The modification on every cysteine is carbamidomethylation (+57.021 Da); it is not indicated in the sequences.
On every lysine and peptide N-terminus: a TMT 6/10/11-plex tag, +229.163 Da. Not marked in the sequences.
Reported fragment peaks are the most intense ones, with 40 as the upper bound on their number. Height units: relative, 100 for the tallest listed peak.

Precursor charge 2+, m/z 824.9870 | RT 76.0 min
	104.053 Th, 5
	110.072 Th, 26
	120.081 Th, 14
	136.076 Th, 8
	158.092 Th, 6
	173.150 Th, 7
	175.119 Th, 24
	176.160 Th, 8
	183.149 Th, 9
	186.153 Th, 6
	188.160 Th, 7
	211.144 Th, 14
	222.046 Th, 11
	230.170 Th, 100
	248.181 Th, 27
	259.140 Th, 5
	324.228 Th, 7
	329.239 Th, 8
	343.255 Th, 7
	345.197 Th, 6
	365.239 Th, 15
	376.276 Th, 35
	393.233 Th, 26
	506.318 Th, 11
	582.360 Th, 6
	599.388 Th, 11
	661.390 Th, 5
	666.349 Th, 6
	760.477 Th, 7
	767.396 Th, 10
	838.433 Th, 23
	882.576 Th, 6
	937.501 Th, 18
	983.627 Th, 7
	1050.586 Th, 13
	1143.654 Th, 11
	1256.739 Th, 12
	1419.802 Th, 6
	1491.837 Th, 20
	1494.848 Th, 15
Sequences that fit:
1. YLCTAVLPLLTR | 0.99
Mods: only the fixed ones
Chemical formula: C73[13C]4H130N17[15N]O19S
Error: +0.6 ppm
Cleavages seen: 8 of 11
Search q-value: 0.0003
Protein match: Ryanodine receptor 2 (Ryr2, E9Q401)
Measured neutral mass: 1647.959 Da
Fragment assignments: 230.170: tag ion, 393.233: b1, 175.119: y1, 838.433: b5, 937.501: b6, 365.239: a1, 1050.586: b7, 1256.739: y11, 1143.654: y10, 599.388: y5, 506.318: b2, 767.396: b4, 136.076: immonium Y, 983.627: y9, 324.228: internal LPL, 666.349: b3, 882.576: y8, 582.360: y5-NH3, 158.092: y1-NH3, 259.140: y2-NH3

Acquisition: The material is from Mus musculus. The sample: strain: C57BL/6J; material: heart left ventricle. Protein digestion was performed with trypsin. Instrument = Q Exactive; fragmentation = HCD.